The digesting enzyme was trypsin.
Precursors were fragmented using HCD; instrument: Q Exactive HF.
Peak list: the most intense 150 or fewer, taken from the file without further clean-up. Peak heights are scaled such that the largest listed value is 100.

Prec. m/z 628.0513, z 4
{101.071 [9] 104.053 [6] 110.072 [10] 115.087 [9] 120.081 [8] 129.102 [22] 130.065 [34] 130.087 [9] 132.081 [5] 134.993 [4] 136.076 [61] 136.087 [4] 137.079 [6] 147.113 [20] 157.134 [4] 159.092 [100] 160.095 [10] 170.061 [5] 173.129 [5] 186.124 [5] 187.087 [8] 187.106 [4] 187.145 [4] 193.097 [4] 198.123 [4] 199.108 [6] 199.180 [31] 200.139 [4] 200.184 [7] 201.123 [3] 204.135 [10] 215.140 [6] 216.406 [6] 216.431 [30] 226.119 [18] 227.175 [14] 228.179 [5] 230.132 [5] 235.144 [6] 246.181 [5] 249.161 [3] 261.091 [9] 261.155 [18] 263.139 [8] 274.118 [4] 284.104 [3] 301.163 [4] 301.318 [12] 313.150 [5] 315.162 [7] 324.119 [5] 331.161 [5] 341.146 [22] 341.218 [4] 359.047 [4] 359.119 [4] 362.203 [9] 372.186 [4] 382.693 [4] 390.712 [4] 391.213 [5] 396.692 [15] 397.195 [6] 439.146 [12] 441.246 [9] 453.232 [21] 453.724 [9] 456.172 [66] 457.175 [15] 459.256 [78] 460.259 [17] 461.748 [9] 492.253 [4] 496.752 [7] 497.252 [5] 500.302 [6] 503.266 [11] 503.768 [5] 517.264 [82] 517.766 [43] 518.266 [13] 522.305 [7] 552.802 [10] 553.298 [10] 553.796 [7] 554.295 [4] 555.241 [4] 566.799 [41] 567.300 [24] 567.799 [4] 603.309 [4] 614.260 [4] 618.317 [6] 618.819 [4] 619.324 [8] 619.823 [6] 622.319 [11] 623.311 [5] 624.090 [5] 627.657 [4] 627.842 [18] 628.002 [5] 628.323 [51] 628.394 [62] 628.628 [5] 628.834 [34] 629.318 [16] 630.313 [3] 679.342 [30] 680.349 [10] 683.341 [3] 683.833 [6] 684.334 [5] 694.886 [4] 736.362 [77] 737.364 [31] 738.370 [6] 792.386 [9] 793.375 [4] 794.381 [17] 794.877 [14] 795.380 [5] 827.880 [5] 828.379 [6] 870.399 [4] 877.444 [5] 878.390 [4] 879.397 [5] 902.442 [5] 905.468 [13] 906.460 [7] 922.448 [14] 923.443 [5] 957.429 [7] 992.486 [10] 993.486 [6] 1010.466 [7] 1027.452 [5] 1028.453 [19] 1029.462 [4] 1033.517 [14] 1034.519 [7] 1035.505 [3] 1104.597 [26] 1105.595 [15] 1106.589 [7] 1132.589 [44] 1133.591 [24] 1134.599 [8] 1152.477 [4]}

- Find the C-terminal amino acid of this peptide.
  Lysine, K.

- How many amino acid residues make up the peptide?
  A total of 22 residues.

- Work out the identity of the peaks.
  {"147.113": "y1", "204.135": "y2", "261.155": "y3", "362.203": "y4", "459.256": "y5", "230.132": "y5++", "622.319": "y6", "679.342": "y7", "736.362": "y8", "922.448": "y9", "492.253": "b4", "315.162": "b5++", "792.386": "b6", "396.692": "b6++", "905.468": "b7", "453.232": "b7++", "1033.517": "b8", "517.264": "b8++", "1132.589": "b9", "566.799": "b9++", "794.381": "b13++", "129.102": "y1-H2O", "130.087": "y1-NH3", "186.124": "y2-H2O", "187.106": "y2-NH3", "441.246": "y5-H2O", "1104.597": "a9", "198.123": "int PQ-CO", "199.108": "int PT", "226.119": "int PQ", "313.150": "int PTGG", "341.146": "int PQD", "341.218": "int LQV", "359.119": "int QDD", "456.172": "int PQDD", "101.071": "Q immonium", "110.072": "H immonium", "136.076": "Y immonium", "159.092": "W immonium", "137.079": "Y immonium 13C", "160.095": "W immonium 13C", "397.195": "b6++ 13C", "457.175": "int PQDD 13C", "460.259": "y5 13C", "517.766": "b8++ 13C", "518.266": "b8++ 13C2", "567.300": "b9++ 13C", "567.799": "b9++ 13C2", "680.349": "y7 13C", "737.364": "y8 13C", "738.370": "y8 13C2", "794.877": "b13++ 13C", "795.380": "b13++ 13C2", "1034.519": "b8 13C", "1105.595": "a9 13C", "1106.589": "a9 13C2", "1133.591": "b9 13C", "1134.599": "b9 13C2"}

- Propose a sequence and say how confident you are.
  ARTYHYLQVPQDDWGGYPTGGK - 99%

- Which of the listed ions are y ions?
  y1, y2, y3, y4, y5, y6, y7, y8 and y9.

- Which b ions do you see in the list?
  b4, b5, b6, b7, b8, b9 and b13.